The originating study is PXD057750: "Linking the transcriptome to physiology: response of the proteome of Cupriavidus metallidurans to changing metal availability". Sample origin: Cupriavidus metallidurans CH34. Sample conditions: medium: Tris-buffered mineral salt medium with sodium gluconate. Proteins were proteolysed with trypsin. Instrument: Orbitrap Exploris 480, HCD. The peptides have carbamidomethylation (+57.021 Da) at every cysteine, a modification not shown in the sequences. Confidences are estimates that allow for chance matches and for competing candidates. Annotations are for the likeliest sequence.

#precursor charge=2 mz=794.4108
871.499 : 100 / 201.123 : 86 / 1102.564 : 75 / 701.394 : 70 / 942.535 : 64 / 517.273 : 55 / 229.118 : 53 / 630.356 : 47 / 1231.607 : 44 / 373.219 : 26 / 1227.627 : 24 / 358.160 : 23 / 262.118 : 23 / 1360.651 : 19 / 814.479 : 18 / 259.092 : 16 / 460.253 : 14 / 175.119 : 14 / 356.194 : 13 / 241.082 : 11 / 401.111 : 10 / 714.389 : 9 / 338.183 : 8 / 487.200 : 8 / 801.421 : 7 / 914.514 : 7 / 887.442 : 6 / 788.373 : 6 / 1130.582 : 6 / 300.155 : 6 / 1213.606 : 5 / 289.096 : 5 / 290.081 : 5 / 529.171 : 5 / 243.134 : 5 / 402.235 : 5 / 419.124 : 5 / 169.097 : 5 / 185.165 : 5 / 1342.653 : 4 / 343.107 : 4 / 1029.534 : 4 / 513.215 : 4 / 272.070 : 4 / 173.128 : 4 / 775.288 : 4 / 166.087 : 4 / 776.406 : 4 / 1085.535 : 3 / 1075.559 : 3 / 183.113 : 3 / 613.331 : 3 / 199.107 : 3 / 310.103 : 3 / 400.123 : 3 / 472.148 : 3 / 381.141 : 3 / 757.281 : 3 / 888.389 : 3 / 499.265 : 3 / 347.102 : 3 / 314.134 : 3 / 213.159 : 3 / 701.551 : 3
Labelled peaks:
175.119	y1
714.389	y6
801.421	y7
914.514	y8
1029.534	y9
1130.582	y10
1227.627	y11
262.118	b2
1085.535	b10
1213.606	b11
Suggested sequence: FNVPTDLSPNQTVR 90%
PTMs: none; Elemental formula: C69H110N20O23; Theoretical neutral mass: 1586.8053 Da; Mass error: +1.1 ppm; Explained intensity: 10%; Backbone bonds with an ion: 10 of 13; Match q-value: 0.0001; Protein match: Large extracellular alpha-helicalprotein (Rmet_3531, Q1LHH3); Order taken from the database: F1-N2, P9-N10, T12-V13
Likely interfering peptide: DLEECAGLALGSPTR (2+), giving b2 229.118, b3 358.160, y3 373.219, y4 460.253, y5 517.273, y6 630.356, y7 701.394, y8 814.479, y9 871.499, y10 942.535, y11 1102.564, y12 1231.607, y13 1360.651